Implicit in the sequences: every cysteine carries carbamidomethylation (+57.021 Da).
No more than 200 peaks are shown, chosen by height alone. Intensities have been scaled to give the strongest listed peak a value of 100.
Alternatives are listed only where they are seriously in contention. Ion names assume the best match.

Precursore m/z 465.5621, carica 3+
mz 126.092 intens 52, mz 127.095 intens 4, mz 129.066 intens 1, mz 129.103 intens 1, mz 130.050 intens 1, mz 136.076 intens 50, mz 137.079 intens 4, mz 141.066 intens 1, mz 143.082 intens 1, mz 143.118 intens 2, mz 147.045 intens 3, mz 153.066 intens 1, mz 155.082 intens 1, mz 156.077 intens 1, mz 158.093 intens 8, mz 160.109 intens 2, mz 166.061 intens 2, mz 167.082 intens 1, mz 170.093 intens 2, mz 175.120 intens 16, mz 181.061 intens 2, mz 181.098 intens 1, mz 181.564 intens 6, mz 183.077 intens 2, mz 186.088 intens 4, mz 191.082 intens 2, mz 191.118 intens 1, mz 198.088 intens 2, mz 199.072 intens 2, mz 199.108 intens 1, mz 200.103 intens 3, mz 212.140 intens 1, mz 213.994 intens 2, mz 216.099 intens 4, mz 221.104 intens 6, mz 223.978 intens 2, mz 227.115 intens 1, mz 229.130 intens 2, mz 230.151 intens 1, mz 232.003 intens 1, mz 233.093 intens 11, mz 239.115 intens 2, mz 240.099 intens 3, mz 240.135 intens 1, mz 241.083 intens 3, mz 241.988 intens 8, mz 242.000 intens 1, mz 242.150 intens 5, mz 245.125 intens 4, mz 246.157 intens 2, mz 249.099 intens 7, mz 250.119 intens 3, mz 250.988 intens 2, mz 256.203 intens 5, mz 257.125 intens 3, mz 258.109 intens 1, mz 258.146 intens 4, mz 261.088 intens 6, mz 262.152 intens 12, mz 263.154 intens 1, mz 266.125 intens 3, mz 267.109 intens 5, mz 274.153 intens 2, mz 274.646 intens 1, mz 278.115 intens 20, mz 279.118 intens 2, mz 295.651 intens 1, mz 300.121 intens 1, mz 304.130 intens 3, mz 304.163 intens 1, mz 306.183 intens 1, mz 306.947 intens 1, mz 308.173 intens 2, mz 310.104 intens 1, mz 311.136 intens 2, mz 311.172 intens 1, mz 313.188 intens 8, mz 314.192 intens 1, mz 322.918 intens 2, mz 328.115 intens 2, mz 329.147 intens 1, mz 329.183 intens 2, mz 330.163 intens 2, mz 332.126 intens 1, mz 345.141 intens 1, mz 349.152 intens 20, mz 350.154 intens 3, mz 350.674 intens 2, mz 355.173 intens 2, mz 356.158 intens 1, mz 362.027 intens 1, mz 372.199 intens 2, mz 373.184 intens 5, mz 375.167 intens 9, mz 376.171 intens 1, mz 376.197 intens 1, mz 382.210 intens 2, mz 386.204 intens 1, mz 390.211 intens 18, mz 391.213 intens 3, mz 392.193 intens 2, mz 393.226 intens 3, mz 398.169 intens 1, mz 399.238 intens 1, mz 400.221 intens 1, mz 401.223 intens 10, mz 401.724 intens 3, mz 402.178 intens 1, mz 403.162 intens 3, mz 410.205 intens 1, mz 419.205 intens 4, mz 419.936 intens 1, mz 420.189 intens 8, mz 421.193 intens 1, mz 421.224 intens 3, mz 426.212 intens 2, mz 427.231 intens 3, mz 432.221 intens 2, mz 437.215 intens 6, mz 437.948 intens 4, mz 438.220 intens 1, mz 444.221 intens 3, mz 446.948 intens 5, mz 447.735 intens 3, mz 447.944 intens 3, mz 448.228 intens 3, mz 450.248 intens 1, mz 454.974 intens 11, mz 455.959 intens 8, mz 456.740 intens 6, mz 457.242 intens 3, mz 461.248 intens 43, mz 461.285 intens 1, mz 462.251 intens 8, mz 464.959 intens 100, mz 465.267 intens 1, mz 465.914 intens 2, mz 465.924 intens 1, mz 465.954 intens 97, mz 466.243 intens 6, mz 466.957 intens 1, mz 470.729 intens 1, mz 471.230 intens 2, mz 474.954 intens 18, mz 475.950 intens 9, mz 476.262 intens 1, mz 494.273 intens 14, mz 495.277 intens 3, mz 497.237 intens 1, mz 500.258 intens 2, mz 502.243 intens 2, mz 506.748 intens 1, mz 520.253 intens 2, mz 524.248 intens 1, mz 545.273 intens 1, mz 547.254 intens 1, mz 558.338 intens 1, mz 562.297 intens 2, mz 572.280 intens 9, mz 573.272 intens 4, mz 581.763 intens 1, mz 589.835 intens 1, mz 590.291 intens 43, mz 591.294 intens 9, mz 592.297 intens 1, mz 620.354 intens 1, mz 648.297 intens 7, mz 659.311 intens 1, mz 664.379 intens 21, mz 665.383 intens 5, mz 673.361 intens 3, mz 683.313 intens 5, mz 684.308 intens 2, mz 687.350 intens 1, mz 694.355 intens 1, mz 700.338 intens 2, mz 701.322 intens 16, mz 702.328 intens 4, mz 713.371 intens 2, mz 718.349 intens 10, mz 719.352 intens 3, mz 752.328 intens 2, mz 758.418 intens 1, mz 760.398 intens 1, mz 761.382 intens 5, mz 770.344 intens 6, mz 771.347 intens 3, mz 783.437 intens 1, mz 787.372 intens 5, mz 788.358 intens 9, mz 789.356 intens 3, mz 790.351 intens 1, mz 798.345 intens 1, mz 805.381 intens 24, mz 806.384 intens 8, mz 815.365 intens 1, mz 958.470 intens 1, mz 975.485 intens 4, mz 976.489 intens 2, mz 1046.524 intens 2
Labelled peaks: 126.092 imm K(ac)-NH3, 127.095 imm K(ac)-NH3 isotope, 136.076 imm Y, 137.079 imm Y isotope, 143.082 AA internal, 143.118 imm K(ac), 158.093 y1-NH3, 175.120 y1, 186.088 NA internal, 198.088 SQ-H2O internal, 200.103 AQ internal, 216.099 SQ internal, 230.151 K[+42.0106]S-CO internal, 240.099 QE-H2O internal, 240.135 K[+42.0106]S-H2O internal, 242.150 AK[+42.0106] internal, 245.125 y2-NH3, 250.119 a2, 257.125 NAA internal, 258.109 QE internal, 258.146 K[+42.0106]S internal, 261.088 b2-NH3, 262.152 y2, 263.154 y2 isotope, 278.115 b2, 279.118 b2 isotope, 295.651 b5 2+, 311.136 QEA-H2O internal, 311.172 AK[+42.0106]S-H2O internal, 313.188 AAK[+42.0106] internal, 314.192 AAK[+42.0106] internal isotope, 329.147 QEA internal, 329.183 AK[+42.0106]S internal, 330.163 b6-H2O 2+, 332.126 b3-NH3, 345.141 SQE internal, 349.152 b3, 350.154 b3 isotope, 350.674 y6-H2O 2+, 372.199 y3-H2O, 373.184 y3-NH3, 386.204 K[+42.0106]SQ internal, 390.211 y3, 391.213 y3 isotope, 392.193 a4, 400.221 AAK[+42.0106]S internal, 402.178 b4-H2O, 403.162 b4-NH3, 420.189 b4, 421.193 b4 isotope, 427.231 NAAK[+42.0106] internal, 444.221 y4-NH3, 457.242 AK[+42.0106]SQ internal, 461.248 y4, 462.251 y4 isotope, 562.297 a5, 572.280 b5-H2O, 573.272 b5-NH3, 590.291 b5, 591.294 b5 isotope, 592.297 b5 2nd isotope, 659.311 b6-H2O, 700.338 y6-H2O, 701.322 y6-NH3, 702.328 y6-NH3 isotope, 718.349 y6, 719.352 y6 isotope, 787.372 b7-H2O, 788.358 b7-NH3, 789.356 b7-NH3 isotope, 805.381 b7, 806.384 b7 isotope, 958.470 y8-NH3, 975.485 y8, 976.489 y8 isotope, 1046.524 y9
Candidate sequences:
* YNAAK[+42.0106]SQEAQSR (near certain, 99%)
Modified residues: acetylation on K5; Theoretical neutral mass: 1393.6586 Da; Error: +4.2 ppm; Bonds covered: 10 of 11; From protein: Protein GCN20 (GCN20, P43535); Location: 487-498; Taxon: Saccharomyces cerevisiae; Residues whose order the peaks leave open: Y1-N2

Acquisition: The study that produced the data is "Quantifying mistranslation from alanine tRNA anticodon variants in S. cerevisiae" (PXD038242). Organism(s): Saccharomyces cerevisiae. Sample conditions: material: cells; medium: medium lacking leucine and uracil. Digestion of the proteins employed trypsin. Run on Orbitrap Eclipse, fragmented with HCD.